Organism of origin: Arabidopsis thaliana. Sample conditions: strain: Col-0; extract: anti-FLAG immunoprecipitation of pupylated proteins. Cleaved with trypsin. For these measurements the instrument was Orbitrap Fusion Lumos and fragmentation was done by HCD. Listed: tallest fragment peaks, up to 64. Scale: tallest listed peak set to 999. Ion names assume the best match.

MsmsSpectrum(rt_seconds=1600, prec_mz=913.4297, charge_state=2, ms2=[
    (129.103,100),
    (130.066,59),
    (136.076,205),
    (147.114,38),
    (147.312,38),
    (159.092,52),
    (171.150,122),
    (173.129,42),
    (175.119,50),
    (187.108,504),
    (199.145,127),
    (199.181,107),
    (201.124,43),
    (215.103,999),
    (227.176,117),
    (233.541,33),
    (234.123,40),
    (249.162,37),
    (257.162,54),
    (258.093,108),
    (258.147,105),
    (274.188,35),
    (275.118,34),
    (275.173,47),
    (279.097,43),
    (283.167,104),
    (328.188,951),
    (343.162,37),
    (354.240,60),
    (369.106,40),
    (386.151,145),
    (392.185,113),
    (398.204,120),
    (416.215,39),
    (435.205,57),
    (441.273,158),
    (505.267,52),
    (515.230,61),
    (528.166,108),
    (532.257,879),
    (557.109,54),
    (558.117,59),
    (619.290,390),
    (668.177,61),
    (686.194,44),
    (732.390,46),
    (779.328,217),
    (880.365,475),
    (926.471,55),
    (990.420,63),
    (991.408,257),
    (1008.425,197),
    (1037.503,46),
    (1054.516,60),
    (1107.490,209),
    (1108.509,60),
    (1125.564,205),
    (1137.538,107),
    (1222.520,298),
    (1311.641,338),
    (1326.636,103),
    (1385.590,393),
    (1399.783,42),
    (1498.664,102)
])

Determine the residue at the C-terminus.
Lysine, i.e. K.

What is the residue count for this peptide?
15 residues long.

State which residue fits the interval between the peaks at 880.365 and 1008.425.
Between the peaks lies a gap of 128.060, matching glutamine (Q), for which the residue mass is 128.059.

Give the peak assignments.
[(147.114, "y1 +K"), (275.173, "y2 +Q"), (435.205, "y3 +C(cam)"), (532.257, "y4 +P"), (619.290, "y5 +S"), (779.328, "y6 +C(cam)"), (880.365, "y7 +T"), (1008.425, "y8 +Q"), (1107.490, "y9 +V"), (1222.520, "y10 +D"), (1385.590, "y11 +Y"), (1498.664, "y12 +L"), (215.103, "b2 +DV"), (328.188, "b3 +L"), (441.273, "b4 +L"), (129.103, "y1-H2O"), (257.162, "y2-H2O"), (258.147, "y2-NH3"), (515.230, "y4-NH3"), (990.420, "y8-H2O"), (991.408, "y8-NH3"), (187.108, "a2"), (199.181, "internal LL-CO"), (227.176, "internal LL"), (258.093, "internal PC(cam)"), (279.097, "internal YD"), (343.162, "internal DVQ"), (386.151, "internal PC(cam)Q"), (392.185, "internal LYD"), (505.267, "internal LLYD"), (136.076, "Imm-Y")]

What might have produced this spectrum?
1. DVLLYDVQTC(cam)SPC(cam)QK (confidence 0.99)

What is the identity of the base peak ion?
The ion observed at m/z 215.103 is b2. It represents the first 2 residues (DV), charge 1+.